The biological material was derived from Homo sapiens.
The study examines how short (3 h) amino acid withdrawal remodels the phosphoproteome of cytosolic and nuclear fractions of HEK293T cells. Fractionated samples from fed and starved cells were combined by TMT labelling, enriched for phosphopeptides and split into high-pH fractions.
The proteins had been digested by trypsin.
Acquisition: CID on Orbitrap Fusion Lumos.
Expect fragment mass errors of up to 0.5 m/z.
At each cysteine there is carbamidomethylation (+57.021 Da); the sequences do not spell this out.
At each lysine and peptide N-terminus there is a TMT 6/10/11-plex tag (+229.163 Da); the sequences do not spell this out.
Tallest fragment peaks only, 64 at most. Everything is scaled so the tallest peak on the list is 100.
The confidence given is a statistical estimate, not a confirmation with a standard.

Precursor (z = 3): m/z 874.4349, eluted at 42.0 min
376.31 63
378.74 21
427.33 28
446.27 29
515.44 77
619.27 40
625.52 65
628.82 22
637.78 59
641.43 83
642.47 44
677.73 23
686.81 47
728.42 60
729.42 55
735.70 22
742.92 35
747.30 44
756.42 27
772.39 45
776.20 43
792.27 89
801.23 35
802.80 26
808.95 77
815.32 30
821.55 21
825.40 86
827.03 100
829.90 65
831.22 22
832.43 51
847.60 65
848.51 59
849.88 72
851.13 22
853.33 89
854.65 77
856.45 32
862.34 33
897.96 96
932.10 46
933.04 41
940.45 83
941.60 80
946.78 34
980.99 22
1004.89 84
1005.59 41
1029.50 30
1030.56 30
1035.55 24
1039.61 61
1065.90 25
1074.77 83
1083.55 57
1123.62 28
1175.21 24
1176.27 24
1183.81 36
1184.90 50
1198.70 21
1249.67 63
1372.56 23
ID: SES(+79.97)PFRETEPLVSPHQDK (confidence 95%)
Modified residues: phosphorylation on S3; Error: -4.2 ppm; Source protein: Histone-lysine N-methyltransferase SETD2 (SETD2, Q9BYW2); Residues: 742-759; Taxon: Homo sapiens
Assigned peaks: y1 (376.31), y4(2+) (378.74), y5(2+) (427.33), b2 (446.27), y3 (619.27), y9(2+) (625.52), b9-H3PO4(2+) (637.78), b9-H2O(2+) (677.73), b9(2+) (686.81), b10(2+) (735.70), b11-H3PO4(2+) (742.92), y4 (756.42), b11(2+) or b12-H3PO4(2+) (792.27), y5 (853.33), y6 (940.45), y15(2+) (1004.89), y7 (1039.61), b16(2+) (1065.90), b17-H3PO4(2+) (1074.77), b17(2+) (1123.62), y9 (1249.67), b9 (1372.56)